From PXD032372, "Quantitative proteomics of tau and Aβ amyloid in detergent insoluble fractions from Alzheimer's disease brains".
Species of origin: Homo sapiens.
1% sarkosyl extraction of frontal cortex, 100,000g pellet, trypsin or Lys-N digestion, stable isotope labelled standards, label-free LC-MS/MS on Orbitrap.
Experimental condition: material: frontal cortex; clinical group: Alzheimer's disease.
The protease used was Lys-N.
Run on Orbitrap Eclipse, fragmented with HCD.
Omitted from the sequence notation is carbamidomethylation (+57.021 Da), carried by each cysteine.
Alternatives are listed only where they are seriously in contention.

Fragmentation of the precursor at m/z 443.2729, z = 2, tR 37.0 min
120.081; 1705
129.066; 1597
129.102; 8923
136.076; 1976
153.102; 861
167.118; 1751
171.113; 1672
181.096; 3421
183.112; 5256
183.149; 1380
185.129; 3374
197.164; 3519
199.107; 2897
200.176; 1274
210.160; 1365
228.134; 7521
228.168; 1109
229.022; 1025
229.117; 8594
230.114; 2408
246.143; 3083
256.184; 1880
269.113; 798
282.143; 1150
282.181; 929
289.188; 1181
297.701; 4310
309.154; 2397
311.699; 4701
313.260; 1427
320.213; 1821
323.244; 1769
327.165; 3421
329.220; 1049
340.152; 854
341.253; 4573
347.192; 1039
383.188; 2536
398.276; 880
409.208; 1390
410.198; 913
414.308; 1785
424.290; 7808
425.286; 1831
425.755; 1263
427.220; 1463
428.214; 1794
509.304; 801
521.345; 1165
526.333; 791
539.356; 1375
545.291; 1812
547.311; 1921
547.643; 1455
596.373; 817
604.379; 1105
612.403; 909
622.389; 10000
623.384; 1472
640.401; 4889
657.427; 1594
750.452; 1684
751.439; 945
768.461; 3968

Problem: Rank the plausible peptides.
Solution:
  KVLTPTQV, near certain

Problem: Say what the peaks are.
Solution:
- internal-TP-CO, 171.11
- internal-TP-H2O, 181.10
- internal-TP, 199.11
- a2, 200.18
- b2-H2O, 210.16
- y2-H2O, 228.13
- b2, 228.17
- y2-NH3, 229.12
- internal-TQ, 230.11
- y2, 246.14
- internal-PTQ-H2O, 309.15
- b6-H2O(2+), 311.70
- a3, 313.26
- b3-H2O, 323.24
- internal-PTQ, 327.17
- b3, 341.25
- y3, 347.19
- b4-H2O, 424.29
- y4-NH3, 427.22
- internal-TPTQ, 428.21
- b5-H2O, 521.35
- b5, 539.36
- y5, 545.29
- a6, 612.40
- b6-H2O, 622.39
- b6, 640.40
- b7-H2O, 750.45
- b7-NH3, 751.44
- b7, 768.46

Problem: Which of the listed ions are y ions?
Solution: y2, y3 and y5.

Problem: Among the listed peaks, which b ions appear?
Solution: b2, b3, b5, b6 and b7.